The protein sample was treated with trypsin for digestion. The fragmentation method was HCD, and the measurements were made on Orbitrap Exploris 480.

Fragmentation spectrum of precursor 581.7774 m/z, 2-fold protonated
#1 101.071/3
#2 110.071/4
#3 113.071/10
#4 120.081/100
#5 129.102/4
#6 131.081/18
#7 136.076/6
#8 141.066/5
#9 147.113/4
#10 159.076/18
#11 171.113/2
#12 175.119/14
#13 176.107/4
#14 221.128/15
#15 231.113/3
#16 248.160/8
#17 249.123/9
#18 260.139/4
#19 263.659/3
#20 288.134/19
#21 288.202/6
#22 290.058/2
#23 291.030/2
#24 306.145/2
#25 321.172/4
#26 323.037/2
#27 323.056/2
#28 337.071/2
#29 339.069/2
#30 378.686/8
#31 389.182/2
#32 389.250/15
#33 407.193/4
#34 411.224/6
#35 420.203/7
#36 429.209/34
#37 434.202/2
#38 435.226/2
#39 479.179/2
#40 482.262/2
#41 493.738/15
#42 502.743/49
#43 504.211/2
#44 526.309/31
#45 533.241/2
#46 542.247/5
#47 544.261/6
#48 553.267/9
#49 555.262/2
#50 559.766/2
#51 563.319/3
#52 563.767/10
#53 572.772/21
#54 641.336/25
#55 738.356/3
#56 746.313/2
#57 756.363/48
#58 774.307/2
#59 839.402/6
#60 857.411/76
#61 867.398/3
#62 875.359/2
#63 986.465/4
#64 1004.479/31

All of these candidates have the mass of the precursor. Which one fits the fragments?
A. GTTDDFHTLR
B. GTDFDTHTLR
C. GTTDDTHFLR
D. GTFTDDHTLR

Final answer: D, GTFTDDHTLR.

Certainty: firm, 99%
Peak annotations: y1 175.12; y2 288.20; y3 389.25; y4 526.31; y5 641.34; y5++ 321.17; y6 756.36; y6++ 378.69; y7 857.41; y7++ 429.21; y8 1004.48; y8++ 502.74; y9++ 553.27; b2 159.08; b3 306.15; b4 407.19; b7 774.31; b8 875.36; y6-H2O 738.36; y7-H2O 839.40; y7-H2O++ 420.20; y8-H2O 986.47; y8-H2O++ 493.74; y9-H2O++ 544.26; b2-H2O 141.07; b3-H2O 288.13; b4-H2O 389.18; b5-H2O 504.21; a2 131.08; a7 746.31; precursor-H2O++ 572.77; int. TF-CO 221.13; int. TF-H2O 231.11; int. TF 249.12; int. FTDD 479.18; H immonium 110.07; F immonium 120.08